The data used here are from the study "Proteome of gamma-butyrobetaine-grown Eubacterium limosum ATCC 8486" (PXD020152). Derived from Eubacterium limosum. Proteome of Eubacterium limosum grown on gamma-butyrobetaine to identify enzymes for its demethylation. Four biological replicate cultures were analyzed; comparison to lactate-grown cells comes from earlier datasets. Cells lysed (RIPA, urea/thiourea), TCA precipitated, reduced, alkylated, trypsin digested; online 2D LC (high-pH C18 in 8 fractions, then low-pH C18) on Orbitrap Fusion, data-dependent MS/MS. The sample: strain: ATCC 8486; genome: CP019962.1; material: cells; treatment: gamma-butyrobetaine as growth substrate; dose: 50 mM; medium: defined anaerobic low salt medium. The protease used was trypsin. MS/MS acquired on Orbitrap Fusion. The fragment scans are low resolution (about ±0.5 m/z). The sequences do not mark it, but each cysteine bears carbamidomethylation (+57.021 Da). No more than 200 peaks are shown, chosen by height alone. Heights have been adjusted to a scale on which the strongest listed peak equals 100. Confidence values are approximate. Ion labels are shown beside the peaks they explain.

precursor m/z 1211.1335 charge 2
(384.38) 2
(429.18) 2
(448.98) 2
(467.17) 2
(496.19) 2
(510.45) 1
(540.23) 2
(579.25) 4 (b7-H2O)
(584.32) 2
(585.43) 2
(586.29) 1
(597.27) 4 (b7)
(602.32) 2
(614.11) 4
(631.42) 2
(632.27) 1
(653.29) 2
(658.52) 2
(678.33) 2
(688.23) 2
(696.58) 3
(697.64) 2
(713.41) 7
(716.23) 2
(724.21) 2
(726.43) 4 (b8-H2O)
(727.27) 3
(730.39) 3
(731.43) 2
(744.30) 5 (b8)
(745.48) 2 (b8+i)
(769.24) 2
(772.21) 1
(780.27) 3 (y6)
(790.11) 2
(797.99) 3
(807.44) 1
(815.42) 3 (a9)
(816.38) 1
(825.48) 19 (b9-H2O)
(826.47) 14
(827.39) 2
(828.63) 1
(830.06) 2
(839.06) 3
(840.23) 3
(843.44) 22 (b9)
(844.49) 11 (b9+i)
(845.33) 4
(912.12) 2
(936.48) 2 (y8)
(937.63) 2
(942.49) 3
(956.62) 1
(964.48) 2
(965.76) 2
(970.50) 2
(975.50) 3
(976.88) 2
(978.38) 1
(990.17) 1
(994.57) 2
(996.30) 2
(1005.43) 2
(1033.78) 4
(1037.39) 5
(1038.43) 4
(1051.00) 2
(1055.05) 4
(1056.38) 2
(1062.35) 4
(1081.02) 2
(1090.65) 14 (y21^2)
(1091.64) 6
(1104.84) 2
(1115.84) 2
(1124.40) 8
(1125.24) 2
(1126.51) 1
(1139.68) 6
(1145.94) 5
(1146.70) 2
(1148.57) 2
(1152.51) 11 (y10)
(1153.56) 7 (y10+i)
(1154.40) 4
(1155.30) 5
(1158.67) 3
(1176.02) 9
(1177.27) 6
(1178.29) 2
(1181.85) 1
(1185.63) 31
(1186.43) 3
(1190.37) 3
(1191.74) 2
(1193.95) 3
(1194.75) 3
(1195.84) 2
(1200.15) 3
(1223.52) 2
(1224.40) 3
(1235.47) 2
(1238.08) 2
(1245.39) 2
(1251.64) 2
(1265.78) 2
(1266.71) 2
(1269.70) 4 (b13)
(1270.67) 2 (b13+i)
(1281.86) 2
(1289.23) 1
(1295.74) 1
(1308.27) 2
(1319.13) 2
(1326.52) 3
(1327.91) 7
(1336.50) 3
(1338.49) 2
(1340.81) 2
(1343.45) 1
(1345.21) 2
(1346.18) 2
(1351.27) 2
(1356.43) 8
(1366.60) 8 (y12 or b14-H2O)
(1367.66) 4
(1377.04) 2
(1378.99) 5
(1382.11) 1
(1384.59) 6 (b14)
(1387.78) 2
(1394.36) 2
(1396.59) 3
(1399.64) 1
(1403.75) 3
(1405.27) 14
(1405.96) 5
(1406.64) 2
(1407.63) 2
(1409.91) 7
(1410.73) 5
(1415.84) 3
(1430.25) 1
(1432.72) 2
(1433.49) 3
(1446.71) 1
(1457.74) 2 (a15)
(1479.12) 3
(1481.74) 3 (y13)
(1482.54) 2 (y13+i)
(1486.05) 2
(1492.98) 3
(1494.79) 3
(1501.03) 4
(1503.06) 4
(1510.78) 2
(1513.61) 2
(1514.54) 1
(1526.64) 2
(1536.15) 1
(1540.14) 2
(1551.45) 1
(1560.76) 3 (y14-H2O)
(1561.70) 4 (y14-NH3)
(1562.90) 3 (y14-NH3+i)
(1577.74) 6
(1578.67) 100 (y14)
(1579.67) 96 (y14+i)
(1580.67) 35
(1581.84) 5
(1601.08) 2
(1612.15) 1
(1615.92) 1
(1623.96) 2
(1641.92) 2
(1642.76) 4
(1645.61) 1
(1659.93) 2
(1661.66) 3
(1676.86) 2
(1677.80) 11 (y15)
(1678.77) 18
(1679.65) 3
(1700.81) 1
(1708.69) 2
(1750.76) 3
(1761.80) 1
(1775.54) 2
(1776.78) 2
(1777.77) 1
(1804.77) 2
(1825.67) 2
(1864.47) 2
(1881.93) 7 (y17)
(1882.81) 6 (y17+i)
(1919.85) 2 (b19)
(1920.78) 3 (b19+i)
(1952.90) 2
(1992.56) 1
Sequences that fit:
1. IQGIGAGFVPDTLN[+0.9840]TGVYDEIIK (prob. 98%)
PTMs: deamidation on N14
Calculated mass: 2420.2475 Da
Share of listed intensity explained: 41%
Bonds covered: 11 of 22
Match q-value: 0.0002
Residues whose order the peaks leave open: I1-Q2, G3-A6, D11-L13, G16-V17, Y18-D19, E20-K23